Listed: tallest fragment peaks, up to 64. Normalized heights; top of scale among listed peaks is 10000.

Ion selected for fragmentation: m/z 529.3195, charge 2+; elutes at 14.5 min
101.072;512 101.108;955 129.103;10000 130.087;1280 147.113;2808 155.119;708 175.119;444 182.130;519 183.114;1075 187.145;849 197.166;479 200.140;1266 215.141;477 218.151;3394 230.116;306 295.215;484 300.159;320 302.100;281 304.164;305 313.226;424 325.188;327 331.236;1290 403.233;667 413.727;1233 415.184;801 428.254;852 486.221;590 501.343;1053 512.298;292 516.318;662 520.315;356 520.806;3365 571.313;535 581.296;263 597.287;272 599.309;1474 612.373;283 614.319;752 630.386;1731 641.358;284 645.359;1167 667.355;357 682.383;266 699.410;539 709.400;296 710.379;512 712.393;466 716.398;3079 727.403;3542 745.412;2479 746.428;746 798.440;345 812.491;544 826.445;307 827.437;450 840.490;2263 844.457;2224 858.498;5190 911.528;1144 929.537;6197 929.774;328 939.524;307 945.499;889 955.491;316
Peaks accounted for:
147.113  y1
218.151  y2
331.236  y3
501.343  y5
630.386  y6
745.412  y7
858.498  y8
929.537  y9
200.140  b2
313.226  b3
428.254  b4
614.319  b6
727.403  b7
840.490  b8
911.528  b9
129.103  y1-H2O
130.087  y1-NH3
612.373  y6-H2O
182.130  b2-H2O
183.114  b2-NH3
295.215  b3-H2O
597.287  b6-NH3
710.379  b7-NH3
101.108  a1
699.410  a7
812.491  a8
520.315  precursor-H2O 2+
520.806  precursor-NH3 2+
300.159  ALD internal
302.100  DEG internal
415.184  LDEG internal
Peptide candidates:
* KALDEGLIAK (confidence 99%)
Mods: none
Formula: C47H84N12O15
Error: +6.2 ppm
Bond coverage: 9 of 9
Protein match: ATP synthase subunit alpha (atpA, A0A4P6HP40)
Position in protein: 479-488
Neutral mass: 1056.624 Da
Order not shown by the fragments: none
Probable second peptide in the scan: LTQAEIVER, 2+, precursor 529.80. Ions: y1 175.119, b2 215.141, y2 304.164, y3 403.233, y4 516.318, y5 645.359, y6 716.398, y7 844.457

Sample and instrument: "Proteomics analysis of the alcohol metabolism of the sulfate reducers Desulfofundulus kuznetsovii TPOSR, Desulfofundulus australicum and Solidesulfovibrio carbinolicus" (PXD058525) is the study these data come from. Label-free proteomics of sulfate-reducing bacteria grown on different alcohols as electron donors, with lactate as a non-alcohol control, to identify the alcohol dehydrogenases and aldehyde oxidoreductases used. Desulfofundulus kuznetsovii TPOSR was grown on methanol, ethanol, propanediols, butanol, pentanol and heptanol, with and without cobalt and vitamin B12. Desulfofundulus australicum and Solidesulfovibrio carbinolicus were grown on methanol, ethanol and lactate, in biological triplicates. Sample details: material: cells; genotype: wild type; treatment: electron donor: ethanol; dose: 20 mM; medium: sulfate basal medium with cobalt and vitamin B12; time: mid-exponential phase. Proteins were cut into peptides with trypsin. The measurements used Orbitrap Exploris 480 as the mass spectrometer and HCD for fragmentation.